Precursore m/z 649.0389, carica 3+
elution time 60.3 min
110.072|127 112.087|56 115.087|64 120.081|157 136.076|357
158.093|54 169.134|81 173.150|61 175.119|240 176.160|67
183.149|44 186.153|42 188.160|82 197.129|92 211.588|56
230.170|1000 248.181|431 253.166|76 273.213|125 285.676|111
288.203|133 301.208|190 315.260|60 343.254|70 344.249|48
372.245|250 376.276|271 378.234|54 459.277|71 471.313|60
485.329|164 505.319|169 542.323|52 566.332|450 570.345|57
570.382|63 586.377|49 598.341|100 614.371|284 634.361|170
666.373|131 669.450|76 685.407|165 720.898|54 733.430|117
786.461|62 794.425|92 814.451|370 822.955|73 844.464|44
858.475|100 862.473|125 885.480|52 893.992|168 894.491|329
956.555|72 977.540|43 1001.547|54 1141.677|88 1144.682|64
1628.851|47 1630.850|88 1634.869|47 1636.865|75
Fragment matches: 376.276 y1 +K[+229.1629]; 505.319 y2 +E; 253.166 y2 2+; 634.361 y3 +E; 733.430 y4 +V; 862.473 y5 +E; 566.332 y7 2+ +IR; 666.373 y9 2+ +AE; 822.955 y12 2+ +AIE; 301.208 b1 +[+229.1629]-A; 372.245 b2 +A; 485.329 b3 +I; 614.371 b4 +E; 685.407 b5 +A; 814.451 b6 +E; 542.323 b8 2+ +IR; 720.898 b11 2+ +EVE; 844.464 y5-H2O; 1001.547 y6-NH3; 273.213 a1; 344.249 a2; 586.377 a4; 786.461 a6; 112.087 imm. R-NH3; 230.170 whole tag
Matches: {"[+229.1629]-AAIEAEIREVEEK[+229.1629]": "99%"}
Error: +0.8 ppm; Species: Synechococcus elongatus; Observed mass: 1944.095 Da

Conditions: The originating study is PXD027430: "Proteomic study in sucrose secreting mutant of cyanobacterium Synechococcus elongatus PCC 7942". The material is from Synechococcus elongatus PCC 7942 = FACHB-805. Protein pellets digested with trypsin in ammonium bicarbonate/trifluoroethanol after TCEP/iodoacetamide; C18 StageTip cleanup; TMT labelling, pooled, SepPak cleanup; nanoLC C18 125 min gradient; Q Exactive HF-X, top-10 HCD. Recorded for this sample: strain: PCC 7942. Protein digestion was performed with trypsin.